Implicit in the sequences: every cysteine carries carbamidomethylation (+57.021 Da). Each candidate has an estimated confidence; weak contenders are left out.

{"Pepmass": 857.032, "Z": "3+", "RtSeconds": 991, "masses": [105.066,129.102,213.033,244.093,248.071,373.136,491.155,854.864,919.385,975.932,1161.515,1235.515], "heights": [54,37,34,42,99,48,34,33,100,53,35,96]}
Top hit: SCNEQIEESEKHTANYDTEER, 90%
Chemical formula: C102H157N31O45S
Monoisotopic mass: 2568.0671 Da
Matched intensity: 74%
Cleavages seen: 6 of 20
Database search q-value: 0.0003
Protein: Protein SCAF11 (SCAF11, Q99590)
Neutral mass: 2568.074 Da
Residues whose order the peaks leave open: S1-C2, N3-E4, E8-K11, H12-R21
Peak annotations:
244.093,internal NE
248.071,b_2
491.155,b_4
854.864,y_14++
919.385,y_15++
975.932,y_16++
1161.515,y_19++
1235.515,y_10

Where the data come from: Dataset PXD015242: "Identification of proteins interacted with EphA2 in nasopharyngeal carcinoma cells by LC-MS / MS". The origin of the sample is Homo sapiens. The study sought proteins that interact with the receptor tyrosine kinase EphA2 in nasopharyngeal carcinoma cells. EphA2 complexes were co-immunoprecipitated from 5-8F cell lysates, resolved by SDS-PAGE, and the whole lane was cut into bands of different molecular weight; each band was analysed by LC-MS/MS in three replicates. The sample: strain: 5-8F nasopharyngeal carcinoma cell line; material: cell lysate; health: nasopharyngeal carcinoma; extract: anti-EphA2 co-immunoprecipitate, SDS-PAGE in-gel tryptic digest. Proteolysis: trypsin. Mass spectrometer Q Exactive, fragmentation HCD.